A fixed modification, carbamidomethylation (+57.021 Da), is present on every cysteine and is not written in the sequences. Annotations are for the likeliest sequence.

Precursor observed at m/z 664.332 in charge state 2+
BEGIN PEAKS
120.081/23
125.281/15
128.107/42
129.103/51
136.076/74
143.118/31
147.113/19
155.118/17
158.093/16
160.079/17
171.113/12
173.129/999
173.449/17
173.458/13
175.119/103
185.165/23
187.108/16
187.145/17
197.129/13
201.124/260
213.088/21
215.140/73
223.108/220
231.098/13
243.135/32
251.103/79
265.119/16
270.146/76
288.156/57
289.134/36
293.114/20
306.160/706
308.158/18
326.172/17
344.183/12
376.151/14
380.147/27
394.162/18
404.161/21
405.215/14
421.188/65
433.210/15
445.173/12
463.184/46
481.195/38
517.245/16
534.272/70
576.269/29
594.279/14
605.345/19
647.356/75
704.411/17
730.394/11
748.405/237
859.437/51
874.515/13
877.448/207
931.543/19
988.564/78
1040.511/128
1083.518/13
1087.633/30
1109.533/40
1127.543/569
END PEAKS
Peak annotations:
173.129  a2
306.160  y2
1127.543  y9
201.124  b2
748.405  y6
223.108  internal SY-CO
877.448  y7
1040.511  y8
175.119  y1
251.103  internal SY
270.146  b3-H2O
647.356  y5
136.076  immonium Y
215.140  internal TL
534.272  y4
421.188  y3
288.156  b3
859.437  y7-H2O
1109.533  y9-H2O
481.195  internal SYET
289.134  y2-NH3
380.147  internal SYE
404.161  y3-NH3
213.088  internal ET-H2O
293.114  internal YE
394.162  internal YET
326.172  internal ETL-H2O
187.145  internal TL-CO
187.108  internal VS
265.119  internal YE-CO
517.245  y4-NH3
158.093  y1-NH3
433.210  b4-H2O
376.151  internal YET-H2O
197.129  internal TL-H2O
231.098  internal ET
344.183  internal ETL
730.394  y6-H2O
Top hit: TVSYETLLDMR
Estimated confidence: confident, 99%
Runners-up: -
Share of listed intensity explained: 88%; Protein match: ABC transporter, substrate-binding protein, family 5 (HMPREF0397_1636, D5REK1); Location: 402-412; Protein's organism: Fusobacterium nucleatum; Measured neutral mass: 1326.649 Da

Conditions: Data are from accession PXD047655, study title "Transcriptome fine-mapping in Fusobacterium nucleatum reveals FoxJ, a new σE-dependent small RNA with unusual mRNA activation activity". Organism: Fusobacterium nucleatum subsp. nucleatum ATCC 23726. Digestion was done with trypsin. Precursors were fragmented using HCD; instrument: Orbitrap Fusion.